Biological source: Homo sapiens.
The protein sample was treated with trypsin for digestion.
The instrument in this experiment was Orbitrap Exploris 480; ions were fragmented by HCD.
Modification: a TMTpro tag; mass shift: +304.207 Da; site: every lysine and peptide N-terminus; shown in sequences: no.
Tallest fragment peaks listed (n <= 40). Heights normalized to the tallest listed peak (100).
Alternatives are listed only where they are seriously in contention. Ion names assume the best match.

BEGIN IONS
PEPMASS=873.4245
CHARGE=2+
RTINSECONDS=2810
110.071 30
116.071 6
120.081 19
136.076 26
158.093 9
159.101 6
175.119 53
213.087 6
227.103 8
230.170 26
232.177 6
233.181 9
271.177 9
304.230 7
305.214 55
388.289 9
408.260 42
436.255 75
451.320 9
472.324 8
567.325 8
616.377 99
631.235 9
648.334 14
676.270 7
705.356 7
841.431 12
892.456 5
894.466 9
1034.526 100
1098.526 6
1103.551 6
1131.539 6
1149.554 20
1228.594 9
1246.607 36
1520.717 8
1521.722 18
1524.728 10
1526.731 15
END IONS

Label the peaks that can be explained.
y1: 175.119
y4: 472.324
y6: 616.377
y8: 894.466
y10: 1098.526
b1: 436.255
b3: 648.334
b4: 705.356
y1-NH3: 158.093
y2-NH3: 271.177
y10-CH4SO: 1034.526
y11-CH4SO: 1149.554
y12-CH4SO: 1246.607
a1: 408.260
precursor-CH4SO²⁺: 841.431
PN[+0.9840] internal: 213.087
imm(Y): 136.076
whole tag: 305.214

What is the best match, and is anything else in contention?
1. MPN[+0.9840]GM[+15.9949]YDGSALIR (confidence 98%)

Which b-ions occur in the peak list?
b1, b3 and b4.

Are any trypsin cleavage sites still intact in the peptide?
Count: 0.

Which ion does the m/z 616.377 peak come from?
That peak, m/z 616.377, is y6: the last 6 residues (GSALIR), charge 1+.

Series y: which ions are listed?
y1, y4, y6, y8 and y10.